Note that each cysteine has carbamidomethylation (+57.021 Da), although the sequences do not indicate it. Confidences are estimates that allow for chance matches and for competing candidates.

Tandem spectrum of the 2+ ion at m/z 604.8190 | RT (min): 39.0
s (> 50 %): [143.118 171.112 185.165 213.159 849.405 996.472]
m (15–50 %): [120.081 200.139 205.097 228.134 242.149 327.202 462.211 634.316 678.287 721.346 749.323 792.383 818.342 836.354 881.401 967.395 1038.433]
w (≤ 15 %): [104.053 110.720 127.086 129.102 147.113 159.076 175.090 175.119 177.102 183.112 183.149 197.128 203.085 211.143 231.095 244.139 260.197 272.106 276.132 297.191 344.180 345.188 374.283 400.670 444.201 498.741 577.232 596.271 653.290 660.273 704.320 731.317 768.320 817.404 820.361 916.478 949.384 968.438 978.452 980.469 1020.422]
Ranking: {"LVFGASGSNGTAK": "99%"}
Chemical formula: C52H85N15O18
Matched intensity: 42%
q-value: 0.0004
Source protein: Uncharacterized protein (AXG93_1193s1030, A0A176WKX2)
Species: Marchantia polymorpha
Neutral mass: 1207.623 Da
Residues the ladder does not order: L1-V2, G7-A12
Peak identities:
120.081 → F immonium
129.102 → y1-H2O
147.113 → y1
185.165 → a2
200.139 → y2-H2O
213.159 → b2
276.132 → internal-FGA
498.741 → y11^2
634.316 → y7
704.320 → y8-NH3
721.346 → y8
792.383 → y9
849.405 → y10
996.472 → y11

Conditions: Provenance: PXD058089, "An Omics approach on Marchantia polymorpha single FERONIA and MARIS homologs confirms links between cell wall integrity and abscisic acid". Organism: Marchantia polymorpha. Recorded for this sample: run type: fraction series; material: thallus with rhizoids; pooled conditions: Tak-1, Tak-2, Mpfer-1, Mpmri-1; extract: strong cation exchange fractionation; fraction: SCX fraction 5. The proteins had been digested by trypsin. The instrument was Q Exactive Plus, and the fragmentation method was HCD.